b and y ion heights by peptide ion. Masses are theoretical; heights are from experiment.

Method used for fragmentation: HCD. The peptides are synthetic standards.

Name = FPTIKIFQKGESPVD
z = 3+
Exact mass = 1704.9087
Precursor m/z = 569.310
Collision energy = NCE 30
134.04, 1000 y1
233.11, 105 y2
245.13, 364 b2
330.17, 303 y3
346.18, 144 b3
552.33, 123 b9++
560.29, 121 y10++
624.34, 142 y11++
645.37, 183 b11++
680.88, 152 y12++
688.88, 907 b12++
700.44, 132 b6
731.40, 174 y13++
737.41, 173 b13++
779.93, 356 y14++
786.94, 238 b14++
1006.48, 120 y9

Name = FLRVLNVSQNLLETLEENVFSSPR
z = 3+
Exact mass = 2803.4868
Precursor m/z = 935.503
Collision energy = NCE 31
175.12, 31 y1
261.16, 48 b2
272.17, 81 y2
359.20, 103 y3
446.24, 78 y4
516.33, 28 b4
586.33, 95 b10++
593.30, 176 y5
629.41, 41 b5
642.87, 121 b11++
692.37, 59 y6
699.42, 28 b12++
743.46, 48 b6
806.42, 101 y7
842.52, 98 b7
935.53, 1000 b16++
1057.62, 58 b9
1064.50, 215 y9
1171.66, 63 b10
1177.58, 93 y10
1278.63, 114 y11
1284.74, 65 b11
1397.83, 33 b12
1407.68, 90 y12
1526.87, 33 b13

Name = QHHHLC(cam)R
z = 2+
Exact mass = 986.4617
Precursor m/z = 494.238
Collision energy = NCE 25
175.12, 79 y1
266.12, 261 b2
293.15, 23 y4++
335.15, 105 y2
361.68, 304 y5++
403.18, 104 b3
430.21, 204 y6++
448.23, 214 y3
540.24, 26 b4
585.29, 576 y4
653.33, 10 b5
722.35, 1000 y5
813.36, 25 b6
859.41, 8 y6

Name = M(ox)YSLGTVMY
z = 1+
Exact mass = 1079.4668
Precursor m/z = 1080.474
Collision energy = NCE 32
311.11, 1000 b2
313.12, 167 y2
398.14, 571 b3
412.19, 41 y3
511.22, 84 b4
568.24, 102 b5
570.26, 63 y5
669.29, 111 b6

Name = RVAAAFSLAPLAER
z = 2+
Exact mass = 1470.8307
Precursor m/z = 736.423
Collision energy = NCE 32
175.12, 1000 y1
304.16, 148 y2
327.21, 52 b3
375.20, 79 y3
398.25, 47 b4
408.74, 64 b8++
444.26, 157 b9++
469.29, 67 b5
488.28, 59 y4
492.78, 45 b10++
585.34, 237 y5
616.36, 84 b6
656.37, 193 y6
658.37, 48 y13++
703.39, 85 b7
769.46, 92 y7
816.47, 179 b8
856.49, 192 y8
887.51, 825 b9
1003.56, 153 y9
1074.59, 143 y10
1097.65, 122 b11
1145.63, 94 y11
1168.68, 98 b12
1216.67, 223 y12
1297.73, 368 b13
1315.74, 390 y13

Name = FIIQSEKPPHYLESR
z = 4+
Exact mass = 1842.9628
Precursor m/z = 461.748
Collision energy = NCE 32
175.12, 84 y1
261.16, 153 b2
262.15, 337 y2
334.17, 11 y5++
374.24, 11 b3
376.20, 9 y9+++
391.19, 125 y3
402.70, 205 y6++
451.23, 146 y7++
472.27, 8 b8++
490.92, 55 y12+++
499.76, 1000 y8++
504.28, 269 y4
528.61, 57 y13+++
563.80, 186 y9++
589.32, 12 b10++
628.33, 39 y10++
667.34, 413 y5
671.84, 553 y11++
735.87, 189 y12++
792.41, 25 y13++
804.40, 111 y6
901.45, 252 y7
998.51, 759 y8
1126.60, 24 y9

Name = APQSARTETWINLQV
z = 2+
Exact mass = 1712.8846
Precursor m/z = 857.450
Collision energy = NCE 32
118.09, 28 y1
169.10, 100 b2
246.14, 557 y2
359.23, 88 y3
384.19, 79 b4
471.74, 134 b9++
564.78, 624 b10++
611.33, 158 b6
621.32, 325 b11++
678.34, 631 b12++
734.88, 244 b13++
841.42, 314 b8
942.46, 544 b9
1128.54, 1000 b10
1241.63, 769 b11
1355.67, 697 b12
1417.74, 77 y12
1468.75, 343 b13

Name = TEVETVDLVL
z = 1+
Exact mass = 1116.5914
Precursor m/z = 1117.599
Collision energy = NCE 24
231.10, 24 b2
330.17, 78 b3
459.21, 155 b4
459.28, 11 y4
558.35, 14 y5
560.26, 178 b5
659.32, 336 b6
774.35, 588 b7
887.44, 1000 b8
986.50, 922 b9

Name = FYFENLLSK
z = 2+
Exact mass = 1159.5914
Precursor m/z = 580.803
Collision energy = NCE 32
147.11, 33 y1
234.14, 103 y2
311.14, 209 b2
347.23, 104 y3
425.74, 28 y7++
458.21, 9 b3
460.31, 37 y4
507.27, 45 y8++
574.36, 120 y5
703.40, 213 y6
850.47, 1000 y7
1013.53, 194 y8

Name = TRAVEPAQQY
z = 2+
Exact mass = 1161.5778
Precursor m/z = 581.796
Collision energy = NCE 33
182.08, 178 y1
258.16, 25 b2
279.16, 30 b5++
310.14, 129 y2
327.68, 245 b6++
329.19, 23 b3
363.20, 106 b7++
427.23, 71 b8++
428.26, 180 b4
438.20, 20 y3
491.26, 66 b9++
509.24, 5 y4
557.30, 1000 b5
606.29, 103 y5
654.36, 49 b6
725.39, 726 b7
735.33, 7 y6
853.45, 667 b8
981.51, 88 b9